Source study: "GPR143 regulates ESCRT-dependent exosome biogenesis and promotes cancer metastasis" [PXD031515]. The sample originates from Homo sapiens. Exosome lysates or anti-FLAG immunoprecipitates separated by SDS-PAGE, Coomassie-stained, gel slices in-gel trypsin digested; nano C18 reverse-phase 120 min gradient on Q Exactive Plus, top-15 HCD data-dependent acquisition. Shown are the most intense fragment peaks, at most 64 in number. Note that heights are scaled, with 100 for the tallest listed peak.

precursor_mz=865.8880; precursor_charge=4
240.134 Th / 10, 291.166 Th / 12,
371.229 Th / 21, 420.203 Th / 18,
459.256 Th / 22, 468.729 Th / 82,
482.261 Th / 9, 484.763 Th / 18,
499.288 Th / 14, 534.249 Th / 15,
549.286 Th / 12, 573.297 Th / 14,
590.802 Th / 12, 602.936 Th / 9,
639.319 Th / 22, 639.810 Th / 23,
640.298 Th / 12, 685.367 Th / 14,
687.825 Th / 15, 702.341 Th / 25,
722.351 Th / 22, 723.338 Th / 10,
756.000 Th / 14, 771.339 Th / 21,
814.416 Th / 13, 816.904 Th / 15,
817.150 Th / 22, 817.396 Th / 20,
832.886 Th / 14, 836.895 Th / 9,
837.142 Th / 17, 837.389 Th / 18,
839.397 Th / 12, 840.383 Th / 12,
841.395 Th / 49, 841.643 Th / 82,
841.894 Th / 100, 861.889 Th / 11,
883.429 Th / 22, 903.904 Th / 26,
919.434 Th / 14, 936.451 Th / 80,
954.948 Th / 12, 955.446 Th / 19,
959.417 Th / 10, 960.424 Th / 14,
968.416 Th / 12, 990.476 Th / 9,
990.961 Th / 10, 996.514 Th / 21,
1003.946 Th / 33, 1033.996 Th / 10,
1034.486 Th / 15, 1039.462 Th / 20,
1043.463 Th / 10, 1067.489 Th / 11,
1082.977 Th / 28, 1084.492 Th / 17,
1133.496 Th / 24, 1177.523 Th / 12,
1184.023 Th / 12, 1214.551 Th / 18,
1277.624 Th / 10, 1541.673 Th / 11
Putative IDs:
* KEIQWES(+79.97)LTTSAAEGAHPS(+79.97)PLMPHENPASGK, 95%
Elemental formula: C143H224N40O54P2S
Monoisotopic mass: 3459.5208 Da
Intensity explained: 81%
Taxon: Homo sapiens
Order not fixed by the main ion series: K1-I3, S7-L8, G15-H17, P18-S19, P20-L21, P27-A28, S29-K31
Annotated peaks: 240.134 b2-18 | 291.166 y3 | 371.229 b3 | 420.203 y8^2+ | 459.256 y5 | 468.729 y9^2+ | 482.261 b4-17 | 499.288 b4 | 534.249 y10^2+ | 549.286 b9-98^2+ | 573.297 y6 | 602.936 y17^3+ | 639.319 y12^2+ | 639.810 y12^2+ iso1 | 685.367 b5 | 702.341 y7 | 722.351 y14-98^2+ | 756.000 y22^3+ | 771.339 y14^2+ | 814.416 b6 | 839.397 y8 | 841.395 p-98^4+ | 841.643 p-98^4+ iso1 | 841.894 p-98^4+ iso2 | 883.429 b7-98 | 903.904 y17^2+ | 919.434 y9-17 | 936.451 y9 | 954.948 y19-98^2+ | 955.446 y19-98^2+ iso1 | 959.417 y18-18^2+ | 960.424 b17^2+ | 968.416 y18^2+ | 990.476 y20-98^2+ | 996.514 b8-98 | 1003.946 y19^2+ | 1033.996 y21-98^2+ | 1034.486 y21-98^2+ iso1 | 1039.462 y20^2+ | 1043.463 b19-98^2+ | 1067.489 y10 | 1082.977 y21^2+ | 1133.496 y22^2+ | 1177.523 b9-18 | 1184.023 y23^2+ | 1277.624 y12 | 1541.673 y14